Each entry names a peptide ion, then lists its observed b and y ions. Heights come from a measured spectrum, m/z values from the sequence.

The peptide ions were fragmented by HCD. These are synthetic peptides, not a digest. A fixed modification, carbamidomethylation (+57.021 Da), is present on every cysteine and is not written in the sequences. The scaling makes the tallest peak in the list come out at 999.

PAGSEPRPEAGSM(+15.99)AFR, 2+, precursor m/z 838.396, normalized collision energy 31
(169.097 200) b2,
(175.119 636) y1,
(226.119 164) b3,
(313.151 109) b4,
(322.187 73) y2,
(393.224 127) y3,
(442.193 272) b5,
(491.227 36) y9^2,
(569.277 54) y10^2,
(617.803 999) y11^2,
(642.288 36) b13^2,
(677.806 36) b14^2,
(695.347 254) b7,
(751.341 54) b15^2,
(754.352 54) y14^2,
(755.350 91) y7,
(789.870 54) y15^2,
(792.400 73) b8,
(921.442 218) b9,
(981.446 182) y9,
(1136.533 91) b12,
(1283.568 36) b13,
(1501.674 54) b15

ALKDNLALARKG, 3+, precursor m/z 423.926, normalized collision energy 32
(185.128 80) b2,
(204.134 50) y2,
(216.140 20) y4^2,
(272.682 70) y5^2,
(308.200 50) y6^2,
(313.223 20) b3,
(360.235 50) y3,
(428.250 50) b4,
(431.272 500) y4,
(479.277 60) y9^2,
(542.293 390) b5,
(543.325 230) y10^2,
(544.357 999) y5,
(599.867 20) y11^2,
(615.394 549) y6,
(655.377 160) b6,
(726.414 20) b7,
(728.478 60) y7,
(842.521 70) y8,
(957.548 120) y9

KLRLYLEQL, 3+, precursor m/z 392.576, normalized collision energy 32
(132.102 450) y1,
(256.189 50) b4^2,
(337.721 320) b5^2,
(394.263 999) b6^2,
(398.287 110) b3,
(458.784 300) b7^2,
(511.371 140) b4,
(522.814 30) b8^2,
(674.435 420) b5,
(787.519 240) b6,
(916.561 230) b7

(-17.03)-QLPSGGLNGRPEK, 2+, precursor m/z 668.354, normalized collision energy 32
(147.113 70) y1,
(225.123 10) b2,
(322.176 40) b3,
(373.208 110) y3,
(409.208 10) b4,
(435.743 20) y8^2,
(464.254 110) y9^2,
(466.230 20) b5,
(507.770 60) y10^2,
(523.251 90) b6,
(529.309 20) y4,
(556.296 999) y11^2,
(586.331 120) y5,
(612.838 10) y12^2,
(636.335 10) b7,
(700.374 210) y6,
(813.458 70) y7,
(870.479 130) y8,
(927.501 180) y9,
(963.501 60) b10,
(1014.533 220) y10,
(1111.585 40) y11,
(1189.596 20) b12

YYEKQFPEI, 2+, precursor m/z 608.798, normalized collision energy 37
(132.102 589) y1,
(261.145 150) y2,
(327.134 569) b2,
(358.197 999) y3,
(456.177 130) b3,
(505.266 559) y4,
(712.330 420) b5,
(761.419 100) y6,
(859.398 400) b6

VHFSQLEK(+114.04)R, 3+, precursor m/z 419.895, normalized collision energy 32
(175.119 300) y1,
(237.135 769) b2,
(300.150 20) b5^2,
(384.203 370) b3,
(417.257 609) y2,
(471.235 190) b4,
(546.299 999) y3,
(599.294 260) b5,
(659.383 400) y4,
(712.378 60) b6,
(787.442 40) y5,
(874.474 60) y6,
(1021.543 20) y7